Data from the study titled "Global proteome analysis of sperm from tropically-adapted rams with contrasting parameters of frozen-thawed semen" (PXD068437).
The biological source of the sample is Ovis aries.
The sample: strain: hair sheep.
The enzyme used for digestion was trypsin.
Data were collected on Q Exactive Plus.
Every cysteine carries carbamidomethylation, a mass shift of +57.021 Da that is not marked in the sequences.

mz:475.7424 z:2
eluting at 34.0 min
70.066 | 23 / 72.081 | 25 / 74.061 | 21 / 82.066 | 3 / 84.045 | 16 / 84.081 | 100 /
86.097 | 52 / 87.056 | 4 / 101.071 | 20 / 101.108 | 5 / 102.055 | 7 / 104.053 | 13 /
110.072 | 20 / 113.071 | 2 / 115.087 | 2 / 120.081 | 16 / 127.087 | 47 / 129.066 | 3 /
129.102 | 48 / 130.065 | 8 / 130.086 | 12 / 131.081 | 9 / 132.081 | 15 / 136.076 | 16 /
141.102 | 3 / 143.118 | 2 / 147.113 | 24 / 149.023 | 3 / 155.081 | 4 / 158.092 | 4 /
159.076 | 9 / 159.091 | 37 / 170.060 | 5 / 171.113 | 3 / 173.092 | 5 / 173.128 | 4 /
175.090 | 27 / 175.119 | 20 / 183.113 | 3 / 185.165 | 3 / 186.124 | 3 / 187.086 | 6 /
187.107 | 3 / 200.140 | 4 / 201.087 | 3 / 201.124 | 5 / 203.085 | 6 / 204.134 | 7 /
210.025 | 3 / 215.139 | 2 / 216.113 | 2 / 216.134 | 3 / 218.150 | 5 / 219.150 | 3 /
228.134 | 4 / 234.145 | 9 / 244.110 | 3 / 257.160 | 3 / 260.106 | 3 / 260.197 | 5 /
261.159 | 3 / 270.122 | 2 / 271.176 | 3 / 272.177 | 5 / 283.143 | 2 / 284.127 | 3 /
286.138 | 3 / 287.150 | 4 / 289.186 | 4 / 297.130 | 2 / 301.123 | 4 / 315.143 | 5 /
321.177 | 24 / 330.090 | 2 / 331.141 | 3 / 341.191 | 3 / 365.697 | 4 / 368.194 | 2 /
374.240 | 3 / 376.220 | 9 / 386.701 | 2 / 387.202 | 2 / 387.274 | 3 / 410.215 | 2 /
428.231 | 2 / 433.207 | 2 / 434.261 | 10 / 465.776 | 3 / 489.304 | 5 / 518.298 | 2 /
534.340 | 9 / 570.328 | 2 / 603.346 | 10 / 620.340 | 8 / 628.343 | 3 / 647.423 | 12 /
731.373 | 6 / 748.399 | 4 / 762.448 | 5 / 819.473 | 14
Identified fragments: 84.05 (imm(Q-NH3)), 84.08 (imm(K-NH3)), 86.10 (imm(L/I)), 101.07 (imm(Q)), 101.11 (imm(K)), 104.05 (imm(M)), 129.10 (y1-H2O), 130.09 (y1-NH3), 147.11 (y1), 159.09 (imm(W)), 175.09 (a2), 203.09 (b2), 216.13 (y2-H2O), 234.15 (y2), 321.18 (y3), 331.14 (b3), 365.70 (y6-H2O²⁺), 387.20 (internal WIS), 428.23 (internal QWI), 434.26 (y4), 620.34 (y5), 731.37 (y6-NH3), 748.40 (y6)
Leading candidate: AMQWISSK 99%
Elemental formula: C42H67N11O12S
Theoretical neutral mass: 949.4691 Da
Error: +1.2 ppm
Bonds covered: 6 of 7
Likely also present: KGDIFLVR/2 at m/z 474.29, with 175.12 (y1), 186.12 (b2), 387.27 (y3), 534.34 (y4), 647.42 (y5), 762.45 (y6), 819.47 (y7)